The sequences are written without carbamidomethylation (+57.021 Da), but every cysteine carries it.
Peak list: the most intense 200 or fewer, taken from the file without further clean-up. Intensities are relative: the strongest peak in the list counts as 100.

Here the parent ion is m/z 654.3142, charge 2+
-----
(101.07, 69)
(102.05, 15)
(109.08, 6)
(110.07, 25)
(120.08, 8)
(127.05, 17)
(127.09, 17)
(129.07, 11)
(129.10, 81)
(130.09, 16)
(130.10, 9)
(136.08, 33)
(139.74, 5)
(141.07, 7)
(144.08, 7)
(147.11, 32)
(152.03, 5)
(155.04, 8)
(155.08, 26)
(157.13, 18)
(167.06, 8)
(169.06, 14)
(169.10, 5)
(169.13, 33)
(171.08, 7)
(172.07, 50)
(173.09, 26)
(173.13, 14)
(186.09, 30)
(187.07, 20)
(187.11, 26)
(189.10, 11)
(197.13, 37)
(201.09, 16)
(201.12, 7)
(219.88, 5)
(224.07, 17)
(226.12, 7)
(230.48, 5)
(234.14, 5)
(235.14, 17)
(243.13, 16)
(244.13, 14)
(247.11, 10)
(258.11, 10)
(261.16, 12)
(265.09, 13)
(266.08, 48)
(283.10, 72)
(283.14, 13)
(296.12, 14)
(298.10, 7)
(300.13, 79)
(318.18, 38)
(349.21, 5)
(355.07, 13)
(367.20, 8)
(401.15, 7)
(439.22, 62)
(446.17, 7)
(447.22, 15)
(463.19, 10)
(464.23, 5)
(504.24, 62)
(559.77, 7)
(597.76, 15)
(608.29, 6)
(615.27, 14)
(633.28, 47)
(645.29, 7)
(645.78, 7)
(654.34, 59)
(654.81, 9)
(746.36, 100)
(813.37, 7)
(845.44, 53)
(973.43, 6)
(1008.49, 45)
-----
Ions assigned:
- 147.11: y1
- 261.16: y2
- 318.18: y3
- 447.22: y4
- 504.24: y5
- 633.28: y6
- 746.36: y7
- 845.44: y8
- 1008.49: y9
- 172.07: b2
- 300.13: b3
- 463.19: b4
- 129.10: y1-H2O
- 130.09: y1-NH3
- 244.13: y2-NH3
- 615.27: y6-H2O
- 559.77: y10-H2O²⁺
- 155.04: b2-NH3
- 283.10: b3-NH3
- 446.17: b4-NH3
- 973.43: b9-NH3
- 144.08: a2
- 169.06: internal EG-H2O
- 186.09: internal GQ
- 187.07: internal EG
- 243.13: internal LE
- 101.07: immonium Q
- 102.05: immonium E
- 136.08: immonium Y
- 130.10: y1-H2O M+1
Candidate sequences:
  NGQYVLEGEGNK [0.99]
Molecular formula: C55H86N16O21
Monoisotopic mass: 1306.6153 Da
Precursor mass error: -1.1 ppm
Explained intensity: 58%
Residues whose order the peaks leave open: N1-G2

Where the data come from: Enzyme used for proteolysis: trypsin. Mass spectrometer used: Q Exactive. Multiply charged fragments may be listed at their singly charged m/z, since the data were charge-deconvoluted.